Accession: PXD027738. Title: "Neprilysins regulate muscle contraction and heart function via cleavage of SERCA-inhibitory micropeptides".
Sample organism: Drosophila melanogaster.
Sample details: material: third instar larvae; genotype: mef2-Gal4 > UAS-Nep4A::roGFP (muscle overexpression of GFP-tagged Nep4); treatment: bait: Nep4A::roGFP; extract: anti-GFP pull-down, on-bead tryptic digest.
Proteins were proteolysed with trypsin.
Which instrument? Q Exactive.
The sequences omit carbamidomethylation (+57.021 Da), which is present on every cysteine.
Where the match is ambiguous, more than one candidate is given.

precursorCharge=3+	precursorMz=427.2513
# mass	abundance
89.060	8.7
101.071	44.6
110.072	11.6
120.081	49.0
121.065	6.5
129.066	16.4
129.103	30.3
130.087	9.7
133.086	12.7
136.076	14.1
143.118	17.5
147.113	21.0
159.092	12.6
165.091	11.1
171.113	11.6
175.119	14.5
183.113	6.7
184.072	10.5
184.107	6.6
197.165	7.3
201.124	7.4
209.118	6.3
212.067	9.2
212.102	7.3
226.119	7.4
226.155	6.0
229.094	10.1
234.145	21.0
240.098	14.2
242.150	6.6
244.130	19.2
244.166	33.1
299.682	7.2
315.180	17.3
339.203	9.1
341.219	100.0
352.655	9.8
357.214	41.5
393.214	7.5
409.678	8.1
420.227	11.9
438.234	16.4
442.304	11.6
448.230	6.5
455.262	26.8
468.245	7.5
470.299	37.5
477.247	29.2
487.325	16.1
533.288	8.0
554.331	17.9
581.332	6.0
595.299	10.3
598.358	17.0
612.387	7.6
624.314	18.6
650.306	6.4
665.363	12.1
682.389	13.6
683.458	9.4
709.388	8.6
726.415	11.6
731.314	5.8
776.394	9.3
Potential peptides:
1. KDLLQQVNPPK (99%)
Modified residues: none; Theoretical neutral mass: 1278.7296 Da; Cleavages seen: 9 of 10; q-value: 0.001; Order not shown by the fragments: K1-D2
Labelled peaks: 101.07 [immonium Q], 129.10 [y1-18], 130.09 [y1-17], 147.11 [y1], 171.11 [y3^2+], 184.11 [internal NP-28], 212.10 [internal NP], 226.12 [b2-18], 226.16 [y2-18], 242.15 [internal LQ], 244.13 [b2], 244.17 [y2], 299.68 [b5^2+], 339.20 [b3-18], 341.22 [y3], 357.21 [b3], 438.23 [y4-17], 442.30 [a4], 455.26 [y4], 470.30 [b4], 554.33 [y5], 581.33 [b5-17], 598.36 [b5], 665.36 [y6-17], 682.39 [y6], 709.39 [b6-17], 726.42 [b6]